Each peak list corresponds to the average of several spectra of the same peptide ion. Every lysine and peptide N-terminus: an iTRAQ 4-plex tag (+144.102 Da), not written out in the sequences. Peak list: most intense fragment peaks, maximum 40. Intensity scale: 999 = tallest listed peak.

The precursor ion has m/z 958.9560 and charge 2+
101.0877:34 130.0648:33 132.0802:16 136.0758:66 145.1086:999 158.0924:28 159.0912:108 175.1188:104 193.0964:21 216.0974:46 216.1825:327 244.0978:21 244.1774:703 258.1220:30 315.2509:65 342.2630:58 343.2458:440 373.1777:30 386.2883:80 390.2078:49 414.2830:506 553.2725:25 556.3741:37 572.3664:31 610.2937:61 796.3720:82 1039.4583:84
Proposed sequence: VVAWYDNEWGYSQR 99%
PTMs: only the fixed ones
Chemical formula: C86[13C]3H121N22[15N]O25
Calculated monoisotopic mass: 1915.8975 Da
Order not shown by the fragments: W4-D6, N7-E8, S12-Q13
Annotated peaks: y1 175.1188, y3 390.2078, y4 553.2725, y5 610.2937, y6 796.3720, y8 1039.4583, b1 244.1774, b2 343.2458, b3 414.2830, y1-17 158.0924, a1 216.1825, a2 315.2509, a3 386.2883, internal SQ 216.0974, internal AW 258.1220, imm(Y) 136.0758, imm(W) 159.0912, whole tag 145.1086

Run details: The sample derives from Arabidopsis thaliana. The data were collected using HCD fragmentation.